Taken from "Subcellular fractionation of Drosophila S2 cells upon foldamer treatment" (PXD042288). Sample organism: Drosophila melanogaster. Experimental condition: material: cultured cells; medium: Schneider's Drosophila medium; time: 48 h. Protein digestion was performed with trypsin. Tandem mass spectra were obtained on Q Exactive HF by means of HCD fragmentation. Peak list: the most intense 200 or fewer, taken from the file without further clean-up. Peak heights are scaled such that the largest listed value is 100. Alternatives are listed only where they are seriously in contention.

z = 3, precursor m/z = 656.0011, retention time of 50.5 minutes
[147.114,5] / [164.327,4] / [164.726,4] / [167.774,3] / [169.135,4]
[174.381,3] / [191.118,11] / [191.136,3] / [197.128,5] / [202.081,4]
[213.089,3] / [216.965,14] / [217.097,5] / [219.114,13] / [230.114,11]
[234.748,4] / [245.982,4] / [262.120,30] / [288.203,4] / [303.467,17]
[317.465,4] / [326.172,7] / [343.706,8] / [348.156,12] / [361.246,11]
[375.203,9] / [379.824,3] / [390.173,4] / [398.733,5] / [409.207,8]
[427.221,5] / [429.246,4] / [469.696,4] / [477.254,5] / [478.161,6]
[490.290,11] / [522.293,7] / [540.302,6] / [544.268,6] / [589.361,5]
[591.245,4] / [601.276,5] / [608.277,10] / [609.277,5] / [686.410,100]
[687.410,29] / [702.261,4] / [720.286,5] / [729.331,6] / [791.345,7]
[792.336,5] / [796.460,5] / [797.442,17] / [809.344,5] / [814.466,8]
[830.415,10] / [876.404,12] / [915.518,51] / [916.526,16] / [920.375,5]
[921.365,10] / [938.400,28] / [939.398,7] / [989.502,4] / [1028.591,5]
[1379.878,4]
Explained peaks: 147.11 -> y1 | 361.25 -> y3 | 490.29 -> y4 | 589.36 -> y5 | 686.41 -> y6 | 343.71 -> y6 2+ | 814.47 -> y7 | 915.52 -> y8 | 1028.59 -> y9 | 219.11 -> b2 | 348.16 -> b3 | 608.28 -> b5 | 809.34 -> b7 | 938.40 -> b8 | 796.46 -> y7-H2O | 797.44 -> y7-NH3 | 398.73 -> y7-H2O 2+ | 791.35 -> b7-H2O | 792.34 -> b7-NH3 | 920.38 -> b8-H2O | 921.37 -> b8-NH3 | 191.12 -> a2 | 169.14 -> internal PV-CO | 197.13 -> internal PV | 202.08 -> internal SN | 230.11 -> internal TQ | 326.17 -> internal PVE | 390.17 -> internal ELM[Oxidation] | 427.22 -> internal PVET | 478.16 -> internal M[Oxidation]SNE | 540.30 -> internal PVETI | 609.28 -> b5 M+1 | 687.41 -> y6 M+1 | 916.53 -> y8 M+1 | 939.40 -> b8 M+1
What it could be:
1) FAELM[Oxidation]SNEITQPVETIK: 0.99
Formula: C86H140N20O30S | Precursor mass error: +2.5 ppm | Precursor neutral mass: 1964.981 Da | Stretches of unproven order: F1-A2, L4-M5, S6-N7, T15-I16